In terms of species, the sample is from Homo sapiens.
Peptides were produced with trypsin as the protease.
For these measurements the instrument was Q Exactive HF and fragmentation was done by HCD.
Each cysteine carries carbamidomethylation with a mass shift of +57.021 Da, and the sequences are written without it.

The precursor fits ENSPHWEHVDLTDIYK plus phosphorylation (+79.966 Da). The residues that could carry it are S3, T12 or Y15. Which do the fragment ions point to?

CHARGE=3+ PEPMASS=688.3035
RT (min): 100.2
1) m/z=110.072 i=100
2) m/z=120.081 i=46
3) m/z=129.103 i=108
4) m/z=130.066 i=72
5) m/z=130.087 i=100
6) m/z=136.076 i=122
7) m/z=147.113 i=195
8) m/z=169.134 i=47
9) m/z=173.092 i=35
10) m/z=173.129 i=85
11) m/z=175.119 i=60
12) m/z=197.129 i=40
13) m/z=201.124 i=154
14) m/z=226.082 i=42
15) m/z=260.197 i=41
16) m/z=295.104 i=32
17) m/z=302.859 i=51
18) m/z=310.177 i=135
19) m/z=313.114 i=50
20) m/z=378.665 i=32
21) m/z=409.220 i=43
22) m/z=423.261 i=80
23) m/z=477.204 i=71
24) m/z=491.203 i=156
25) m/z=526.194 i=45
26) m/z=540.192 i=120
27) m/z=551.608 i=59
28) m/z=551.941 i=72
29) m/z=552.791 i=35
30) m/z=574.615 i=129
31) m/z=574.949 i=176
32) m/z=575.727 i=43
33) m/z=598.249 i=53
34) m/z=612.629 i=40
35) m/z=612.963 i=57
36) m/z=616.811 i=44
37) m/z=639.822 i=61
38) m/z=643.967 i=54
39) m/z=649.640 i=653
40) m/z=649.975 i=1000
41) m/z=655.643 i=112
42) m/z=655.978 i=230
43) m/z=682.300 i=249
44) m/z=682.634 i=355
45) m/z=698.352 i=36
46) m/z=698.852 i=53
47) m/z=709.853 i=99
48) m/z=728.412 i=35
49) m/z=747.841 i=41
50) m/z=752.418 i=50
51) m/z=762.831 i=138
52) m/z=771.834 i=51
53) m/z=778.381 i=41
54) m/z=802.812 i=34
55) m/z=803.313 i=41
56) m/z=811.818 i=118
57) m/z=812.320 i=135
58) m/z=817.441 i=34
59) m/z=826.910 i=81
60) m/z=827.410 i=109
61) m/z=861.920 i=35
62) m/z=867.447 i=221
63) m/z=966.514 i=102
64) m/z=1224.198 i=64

The site of modification is S3; the peptide is ENS(ph)PHWEHVDLTDIYK. There is a fit between y11++ at 709.853, y7 at 867.447 and y8 at 966.514 and S3, and none between y11++ at 709.853, y7 at 867.447 and y8 at 966.514 and T12. The signal assigned to y2 at 310.177, y7 at 867.447 and y8 at 966.514 is compatible with S3 and not with Y15.

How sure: confident
Fragment ions: {"147.11": "y1 +K", "310.18": "y2 +Y", "423.26": "y3 +I", "752.42": "y6 +LTD", "867.45": "y7 +D", "966.51": "y8 +V", "616.81": "y10++ +EH", "709.85": "y11++ +W", "778.38": "y12++ +H", "826.91": "y13++ +P", "551.61": "y13+++", "129.10": "y1-H2O", "130.09": "y1-NH3", "226.08": "b2-H2O", "313.11": "b3-H3PO4", "540.19": "b8-H2O++", "771.83": "b13-H3PO4++", "811.82": "b13-H2O++", "655.64": "parent-H3PO4+++", "682.30": "parent-H2O+++", "682.63": "parent-NH3+++", "110.07": "immonium H", "136.08": "immonium Y", "551.94": "y13+++ 13C", "655.98": "parent-H3PO4+++ 13C", "812.32": "b13-H2O++ 13C", "827.41": "y13++ 13C"}